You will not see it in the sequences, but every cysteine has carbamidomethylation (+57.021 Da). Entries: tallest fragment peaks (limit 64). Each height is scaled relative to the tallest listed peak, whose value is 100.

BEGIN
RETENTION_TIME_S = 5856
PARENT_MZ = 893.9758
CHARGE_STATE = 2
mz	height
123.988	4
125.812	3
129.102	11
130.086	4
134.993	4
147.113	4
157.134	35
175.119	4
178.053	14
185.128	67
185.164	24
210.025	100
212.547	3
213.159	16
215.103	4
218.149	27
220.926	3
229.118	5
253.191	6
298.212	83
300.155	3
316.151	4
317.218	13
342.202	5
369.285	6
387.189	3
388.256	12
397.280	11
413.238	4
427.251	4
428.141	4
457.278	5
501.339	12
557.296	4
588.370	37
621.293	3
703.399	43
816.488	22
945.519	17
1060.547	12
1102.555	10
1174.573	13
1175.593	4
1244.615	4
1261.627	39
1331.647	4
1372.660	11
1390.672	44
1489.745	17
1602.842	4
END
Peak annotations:
147.113,y1
218.149,y2
317.218,y3
388.256,y4
501.339,y5
588.370,y6
703.399,y7
816.488,y8
945.519,y9
1060.547,y10
1261.627,y12
1390.672,y13
1489.745,y14
185.128,b2
298.212,b3
397.280,b4
129.102,y1-H2O
130.086,y1-NH3
1244.615,y12-NH3
1372.660,y13-H2O
157.134,a2
369.285,a4
185.164,int(LV-CO)
213.159,int(LV)
229.118,int(VE)
316.151,int(VES)
342.202,int(LVE)
387.189,int(N(+0.98)SLA)
Best candidate: AILVESNDELN(+0.98)SLAVAK - almost certain
Molecular formula: C77H131N19O29; Theoretical neutral mass: 1785.9360 Da; Share of listed intensity explained: 74%; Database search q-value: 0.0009; Protein's organism: Pseudomonas aeruginosa; Precursor neutral mass: 1785.937 Da; Order not shown by the fragments: A1-I2, S6-N7

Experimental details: Source species: Pseudomonas aeruginosa PAO1. The study asks how Pseudomonas aeruginosa changes its proteome when it senses siderophores made by other microbes (xenosiderophores). PAO1 was grown under iron starvation with or without different xenosiderophores, and cell lysates were analysed by shotgun proteomics in biological triplicates. Recorded for this sample: strain: PAO1; material: cell lysate; medium: iron-starvation medium. Digestion of the proteins employed trypsin. The instrument in this experiment was Q Exactive.